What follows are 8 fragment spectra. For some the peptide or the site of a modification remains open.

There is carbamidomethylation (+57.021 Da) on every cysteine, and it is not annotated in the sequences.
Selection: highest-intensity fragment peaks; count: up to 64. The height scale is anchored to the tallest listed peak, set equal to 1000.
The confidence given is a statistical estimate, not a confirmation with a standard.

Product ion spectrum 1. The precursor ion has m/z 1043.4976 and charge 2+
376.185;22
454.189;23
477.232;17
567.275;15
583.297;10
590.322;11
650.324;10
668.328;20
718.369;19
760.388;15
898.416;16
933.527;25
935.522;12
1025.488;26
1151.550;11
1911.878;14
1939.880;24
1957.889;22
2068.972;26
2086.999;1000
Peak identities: 583.297 -> y4, 1957.889 -> y17, 760.388 -> b7, 1939.880 -> b17, 1911.878 -> a17
Call: KNLDSTTVAVHGEEIYCK, carrying a sodium ion in place of a proton (+21.982 Da) at an undetermined site
Posterior probability: 40%
Alternatives: other (60%)

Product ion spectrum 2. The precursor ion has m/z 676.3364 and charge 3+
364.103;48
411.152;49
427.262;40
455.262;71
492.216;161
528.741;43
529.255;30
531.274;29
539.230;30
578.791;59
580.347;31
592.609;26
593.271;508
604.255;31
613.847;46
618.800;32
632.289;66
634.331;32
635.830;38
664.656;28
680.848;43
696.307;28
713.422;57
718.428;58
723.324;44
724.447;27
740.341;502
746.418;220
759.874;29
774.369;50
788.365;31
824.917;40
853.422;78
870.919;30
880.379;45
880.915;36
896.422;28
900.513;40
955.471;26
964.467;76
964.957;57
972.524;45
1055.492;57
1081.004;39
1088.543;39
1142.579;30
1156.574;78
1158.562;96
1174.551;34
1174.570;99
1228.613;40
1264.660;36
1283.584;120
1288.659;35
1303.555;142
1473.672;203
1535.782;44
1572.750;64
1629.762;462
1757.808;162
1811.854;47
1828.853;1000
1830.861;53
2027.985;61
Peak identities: 492.216 -> y4, 593.271 -> y5, 740.341 -> y6, 853.422 -> y7, 1055.492 -> y9, 1303.555 -> y11, 1473.672 -> y13, 1572.750 -> y14, 1629.762 -> y15, 1757.808 -> y16, 1828.853 -> y17, 964.467 -> y18^2+, 455.262 -> b5, 724.447 -> b8, 972.524 -> b10, 1174.570 -> b12, 1535.782 -> b15, 723.324 -> y6-NH3, 1811.854 -> y17-NH3, 955.471 -> b10-NH3, 1156.574 -> b12-H2O
Call: VVAQGVGIPEDSIFTMADR with a sodium ion in place of a proton (+21.982 Da); the site is not settled
Posterior probability: 90%

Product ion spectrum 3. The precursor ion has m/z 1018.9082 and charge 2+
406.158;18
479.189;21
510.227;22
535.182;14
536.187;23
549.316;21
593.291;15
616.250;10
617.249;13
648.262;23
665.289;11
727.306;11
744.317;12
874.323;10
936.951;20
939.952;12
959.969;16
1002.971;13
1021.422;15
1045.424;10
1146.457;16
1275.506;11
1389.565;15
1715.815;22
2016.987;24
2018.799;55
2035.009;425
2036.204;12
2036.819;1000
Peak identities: 479.189 -> y4, 616.250 -> y5, 744.317 -> y7, 1146.457 -> y10, 1275.506 -> y11, 1389.565 -> y12, 535.182 -> b5, 648.262 -> b6, 874.323 -> b8-NH3, 2036.819 -> precursor
Call: TGCTDINECEIGAHN[Deamidated]CGK
Posterior probability: 85%
Alternatives: other (15%)
Mods: deamidation on N15; Bond coverage: 7 of 17; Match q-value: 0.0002; Residues whose order the peaks leave open: T1-D5, C9-I11, G12-A13, N15-K18

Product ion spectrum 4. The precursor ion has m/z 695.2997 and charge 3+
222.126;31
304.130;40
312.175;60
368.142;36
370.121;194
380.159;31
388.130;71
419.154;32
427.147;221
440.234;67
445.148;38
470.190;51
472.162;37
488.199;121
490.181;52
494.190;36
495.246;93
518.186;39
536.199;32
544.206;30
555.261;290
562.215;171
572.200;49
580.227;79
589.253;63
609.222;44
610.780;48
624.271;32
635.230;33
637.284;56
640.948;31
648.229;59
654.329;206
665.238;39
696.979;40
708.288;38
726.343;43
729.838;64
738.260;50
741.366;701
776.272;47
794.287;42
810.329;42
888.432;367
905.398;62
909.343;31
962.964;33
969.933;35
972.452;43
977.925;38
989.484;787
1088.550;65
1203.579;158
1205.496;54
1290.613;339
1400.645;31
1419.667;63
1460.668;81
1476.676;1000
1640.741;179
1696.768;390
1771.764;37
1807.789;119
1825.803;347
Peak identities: 312.175 -> y2, 440.234 -> y3, 555.261 -> y4, 654.329 -> y5, 741.366 -> y6, 888.432 -> y7, 989.484 -> y8, 495.246 -> y8^2+, 1088.550 -> y9, 1203.579 -> y10, 1290.613 -> y11, 1419.667 -> y12, 1476.676 -> y13, 1696.768 -> y15, 1825.803 -> y16, 977.925 -> y17^2+, 388.130 -> b3, 665.238 -> b6, 794.287 -> b7, 972.452 -> y8-NH3, 637.284 -> y11-NH3^2+, 729.838 -> y13-H2O^2+, 1807.789 -> y16-H2O, 370.121 -> b3-H2O, 427.147 -> b4-H2O, 776.272 -> b7-H2O
Call: EEEGYGESDVTFSVN[Deamidated]QHR
Posterior probability: 95%
Mods: deamidation on N15; Bond coverage: 15 of 17; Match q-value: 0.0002; Residues whose order the peaks leave open: G4-Y5, H17-R18

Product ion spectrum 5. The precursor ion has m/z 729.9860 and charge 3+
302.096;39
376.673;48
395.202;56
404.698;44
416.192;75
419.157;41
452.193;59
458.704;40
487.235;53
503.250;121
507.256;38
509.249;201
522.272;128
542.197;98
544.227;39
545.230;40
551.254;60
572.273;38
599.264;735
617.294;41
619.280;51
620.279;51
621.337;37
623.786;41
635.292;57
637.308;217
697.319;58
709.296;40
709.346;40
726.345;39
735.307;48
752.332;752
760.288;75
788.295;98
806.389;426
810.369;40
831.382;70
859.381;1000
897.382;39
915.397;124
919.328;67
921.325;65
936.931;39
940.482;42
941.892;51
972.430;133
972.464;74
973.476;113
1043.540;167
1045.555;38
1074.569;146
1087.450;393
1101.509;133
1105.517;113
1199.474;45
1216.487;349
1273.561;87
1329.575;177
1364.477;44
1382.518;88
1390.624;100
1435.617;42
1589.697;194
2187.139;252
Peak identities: 395.202 -> y3, 509.249 -> y4, 637.308 -> y5, 752.332 -> y6, 376.673 -> y6^2+, 915.397 -> y7, 972.430 -> y8, 1087.450 -> y9, 544.227 -> y9^2+, 1216.487 -> y10, 1329.575 -> y11, 1589.697 -> y13, 452.193 -> b3, 599.264 -> b4, 859.381 -> b6, 972.464 -> b7, 1101.509 -> b8, 551.254 -> b8^2+, 1273.561 -> b10, 897.382 -> b14^2+, 620.279 -> y5-NH3, 735.307 -> y6-NH3, 1199.474 -> y10-NH3, 941.892 -> y15-NH3^2+, 831.382 -> a6, 503.250 -> PYLE internal
Call: KCYFPYLEN[Deamidated]GYN[Deamidated]QNYGR
Posterior probability: 99%
Mods: deamidation on N9 and deamidation on N12; Bond coverage: 11 of 16; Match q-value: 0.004; Residues whose order the peaks leave open: K1-Y3, P5-Y6, Y15-R17

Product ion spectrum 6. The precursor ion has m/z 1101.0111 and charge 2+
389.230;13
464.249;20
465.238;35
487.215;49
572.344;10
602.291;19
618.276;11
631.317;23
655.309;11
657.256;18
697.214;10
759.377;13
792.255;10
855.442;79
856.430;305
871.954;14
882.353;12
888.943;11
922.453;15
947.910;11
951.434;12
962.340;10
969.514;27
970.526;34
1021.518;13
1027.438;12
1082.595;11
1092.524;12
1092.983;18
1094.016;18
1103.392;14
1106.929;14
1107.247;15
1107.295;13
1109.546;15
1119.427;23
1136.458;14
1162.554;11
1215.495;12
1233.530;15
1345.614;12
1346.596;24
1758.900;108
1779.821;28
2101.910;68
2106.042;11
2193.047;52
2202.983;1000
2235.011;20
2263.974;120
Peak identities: 631.317 -> y5, 759.377 -> y6, 856.430 -> y7, 969.514 -> y8, 1082.595 -> y9, 1345.614 -> b12, 1215.495 -> b11-NH3
Call: NTN[Deamidated]DANSCQIIIPQNQVN[Deamidated]R
Posterior probability: 15%
Alternatives: NTN[Deamidated]DANSCQIIIPQN[Deamidated]QVNR (15%); NTNDAN[Deamidated]SCQIIIPQNQVN[Deamidated]R (10%); NTNDAN[Deamidated]SCQIIIPQN[Deamidated]QVNR (10%); other (50%)
Positional isomers that this scan does not fully resolve.

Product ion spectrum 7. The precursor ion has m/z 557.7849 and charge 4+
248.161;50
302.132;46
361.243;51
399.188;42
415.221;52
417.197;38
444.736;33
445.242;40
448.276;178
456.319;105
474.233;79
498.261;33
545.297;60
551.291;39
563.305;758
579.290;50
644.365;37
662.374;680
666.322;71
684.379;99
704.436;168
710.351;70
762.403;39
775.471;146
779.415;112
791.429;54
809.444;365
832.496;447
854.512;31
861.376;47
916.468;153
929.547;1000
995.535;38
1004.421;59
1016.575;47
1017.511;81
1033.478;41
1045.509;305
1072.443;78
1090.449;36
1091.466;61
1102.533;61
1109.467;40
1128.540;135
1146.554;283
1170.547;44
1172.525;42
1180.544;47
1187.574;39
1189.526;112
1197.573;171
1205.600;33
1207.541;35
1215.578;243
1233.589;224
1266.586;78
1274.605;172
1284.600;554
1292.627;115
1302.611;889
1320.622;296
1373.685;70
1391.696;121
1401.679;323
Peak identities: 248.161 -> y2, 361.243 -> y3, 448.276 -> y4, 563.305 -> y5, 662.374 -> y6, 809.444 -> y7, 995.535 -> y9, 579.290 -> b5, 666.322 -> b6, 779.415 -> b7, 916.468 -> b8, 1045.509 -> b9, 1146.554 -> b10, 1233.589 -> b11, 1320.622 -> b12, 710.351 -> b13^2+, 545.297 -> y5-H2O, 644.365 -> y6-H2O, 791.429 -> y7-H2O, 1128.540 -> b10-H2O, 1215.578 -> b11-H2O, 1302.611 -> b12-H2O, 1401.679 -> b13-H2O, 1017.511 -> a9, 1205.600 -> a11, 1292.627 -> a12, 415.221 -> VDSL internal, 417.197 -> DSLT internal
Call: [Formyl]-LVSNHSLHETSSVFVDSLTK
Posterior probability: 80%
Alternatives: LVS[Formyl]NHSLHETSSVFVDSLTK (10%); other (10%)
Positional isomers that this scan does not fully resolve.

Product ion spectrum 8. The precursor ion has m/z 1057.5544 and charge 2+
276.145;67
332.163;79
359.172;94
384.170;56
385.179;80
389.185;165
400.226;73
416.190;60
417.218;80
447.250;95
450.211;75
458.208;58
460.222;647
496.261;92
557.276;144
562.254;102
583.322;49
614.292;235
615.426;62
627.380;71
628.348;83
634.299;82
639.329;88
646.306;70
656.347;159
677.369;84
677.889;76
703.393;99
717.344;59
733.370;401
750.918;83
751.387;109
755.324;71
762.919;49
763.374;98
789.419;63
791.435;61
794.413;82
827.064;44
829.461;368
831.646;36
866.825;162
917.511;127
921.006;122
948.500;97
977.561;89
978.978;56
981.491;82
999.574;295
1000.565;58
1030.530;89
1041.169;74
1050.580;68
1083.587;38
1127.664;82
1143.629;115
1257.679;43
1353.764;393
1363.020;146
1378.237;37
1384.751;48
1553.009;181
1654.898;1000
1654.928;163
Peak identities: 789.419 -> y7, 999.574 -> y9, 1143.629 -> y11, 1353.764 -> y13, 750.918 -> y14^2+, 1654.898 -> y16, 332.163 -> b3, 389.185 -> b4, 460.222 -> b5, 557.276 -> b6, 614.292 -> b7
Call: [Delta:H(2)C(2)]-TFGGAPGFPLGSPLSSPVFPR
Posterior probability: 40%
Alternatives: other (60%)

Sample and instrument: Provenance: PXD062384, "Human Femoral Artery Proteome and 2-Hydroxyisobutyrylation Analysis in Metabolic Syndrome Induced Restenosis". Taxon: Homo sapiens. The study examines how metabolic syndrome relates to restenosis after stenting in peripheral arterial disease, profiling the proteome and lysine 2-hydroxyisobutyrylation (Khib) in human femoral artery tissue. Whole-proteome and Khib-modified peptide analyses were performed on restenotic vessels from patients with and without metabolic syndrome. Enzyme: trypsin. The spectra were recorded on timsTOF Pro. Note that fragments of known charge are reported as if singly charged.